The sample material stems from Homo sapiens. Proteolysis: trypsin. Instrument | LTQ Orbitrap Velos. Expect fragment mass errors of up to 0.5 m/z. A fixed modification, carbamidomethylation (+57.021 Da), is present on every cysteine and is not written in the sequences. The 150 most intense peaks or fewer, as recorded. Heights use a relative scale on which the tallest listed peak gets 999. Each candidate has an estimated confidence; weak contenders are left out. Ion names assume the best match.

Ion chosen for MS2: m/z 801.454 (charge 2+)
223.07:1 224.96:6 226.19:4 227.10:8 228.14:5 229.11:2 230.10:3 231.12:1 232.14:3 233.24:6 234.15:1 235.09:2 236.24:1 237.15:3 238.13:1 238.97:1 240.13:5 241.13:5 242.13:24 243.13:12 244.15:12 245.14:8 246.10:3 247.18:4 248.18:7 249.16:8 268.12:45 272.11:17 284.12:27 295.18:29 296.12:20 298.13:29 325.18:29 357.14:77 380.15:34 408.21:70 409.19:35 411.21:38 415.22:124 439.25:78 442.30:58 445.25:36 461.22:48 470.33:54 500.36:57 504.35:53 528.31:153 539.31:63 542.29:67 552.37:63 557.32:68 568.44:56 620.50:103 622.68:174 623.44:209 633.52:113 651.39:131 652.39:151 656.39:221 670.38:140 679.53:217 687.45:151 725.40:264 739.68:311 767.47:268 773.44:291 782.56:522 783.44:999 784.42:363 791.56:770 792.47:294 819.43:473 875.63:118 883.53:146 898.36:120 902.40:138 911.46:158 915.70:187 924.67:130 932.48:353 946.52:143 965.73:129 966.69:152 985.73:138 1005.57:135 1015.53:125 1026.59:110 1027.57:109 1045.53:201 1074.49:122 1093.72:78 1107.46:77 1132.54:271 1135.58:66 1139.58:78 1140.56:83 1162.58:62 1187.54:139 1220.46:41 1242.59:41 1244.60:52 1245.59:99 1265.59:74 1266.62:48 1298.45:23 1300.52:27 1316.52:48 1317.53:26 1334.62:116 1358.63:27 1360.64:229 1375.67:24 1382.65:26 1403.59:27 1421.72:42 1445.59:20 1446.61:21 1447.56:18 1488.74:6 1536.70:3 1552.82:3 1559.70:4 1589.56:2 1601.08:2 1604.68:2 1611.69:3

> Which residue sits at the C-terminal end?
Arginine, R.

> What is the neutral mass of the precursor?
1600.893 Da; that is (m/z − 1.00728) times 2.

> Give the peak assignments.
268.12 y2 | 415.22 y3 | 528.31 y4 | 656.39 y5 | 819.43 y6 | 932.48 y7 | 1045.53 y8 | 1132.54 y9 | 1245.59 y10 | 623.44 y10++ | 1360.64 y11 | 242.13 b2 | 357.14 b3 | 470.33 b4 | 557.32 b5 | 670.38 b6 | 783.44 b7 | 946.52 b8 | 1074.49 b9 | 1187.54 b10 | 1334.62 b11 | 1421.72 b12 | 539.31 b5-H2O | 652.39 b6-H2O | 442.30 a4 | 784.42 b7 M+1

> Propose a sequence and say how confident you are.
{"IQDLSLLYQLFSR[Label:13C(6)]": "99%"}

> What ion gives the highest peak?
m/z: 783.44 | Ion: b7 | Description: the first 7 residues (IQDLSLL), charge 1+

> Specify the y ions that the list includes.
y2, y3, y4, y5, y6, y7, y8, y9, y10 and y11.

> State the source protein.
Cullin-4B (CUL4B, Q13620), residues 470 to 482.